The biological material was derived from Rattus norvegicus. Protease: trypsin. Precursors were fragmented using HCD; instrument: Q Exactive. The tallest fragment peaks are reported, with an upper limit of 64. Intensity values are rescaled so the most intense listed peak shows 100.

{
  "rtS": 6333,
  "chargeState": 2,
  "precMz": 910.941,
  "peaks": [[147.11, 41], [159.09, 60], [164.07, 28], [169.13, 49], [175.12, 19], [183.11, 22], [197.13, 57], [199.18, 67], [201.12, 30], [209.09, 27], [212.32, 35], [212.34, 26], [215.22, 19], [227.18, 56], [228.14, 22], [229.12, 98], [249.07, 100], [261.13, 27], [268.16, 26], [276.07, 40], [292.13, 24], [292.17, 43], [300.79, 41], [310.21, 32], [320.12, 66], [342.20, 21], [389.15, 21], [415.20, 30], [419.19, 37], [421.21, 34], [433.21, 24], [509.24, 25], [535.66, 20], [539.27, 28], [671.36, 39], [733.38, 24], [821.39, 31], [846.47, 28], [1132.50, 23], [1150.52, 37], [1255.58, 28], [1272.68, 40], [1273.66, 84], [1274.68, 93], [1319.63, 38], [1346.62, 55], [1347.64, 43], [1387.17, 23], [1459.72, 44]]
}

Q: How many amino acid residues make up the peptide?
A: It contains 15 residues.

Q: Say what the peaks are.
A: 249.07 = y2 +DD, 671.36 = y6, 292.17 = b2 +YK, 421.21 = b3 +E, 821.39 = b6 +WVD, 1150.52 = b9 +QNS, 1346.62 = b11 +PV, 1459.72 = b12 +L, 1132.50 = b9-H2O, 310.21 = int(PVL), 342.20 = int(LLD), 159.09 = imm(W)

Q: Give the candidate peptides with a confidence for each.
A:
1. YKEWVDQNSPVLLDD (confidence 0.99)

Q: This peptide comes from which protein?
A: Aldo-keto reductase family 1, member C12-like 1 (Akr1c12l1, A2VD16), residues 224 to 238; number of other genes with the same peptide: 3.

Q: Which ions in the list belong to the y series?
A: y2 and y6.

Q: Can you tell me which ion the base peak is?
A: That peak, m/z 249.07, is y2: the last 2 residues (DD), charge 1+.

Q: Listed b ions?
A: b2, b3, b6, b9, b11 and b12.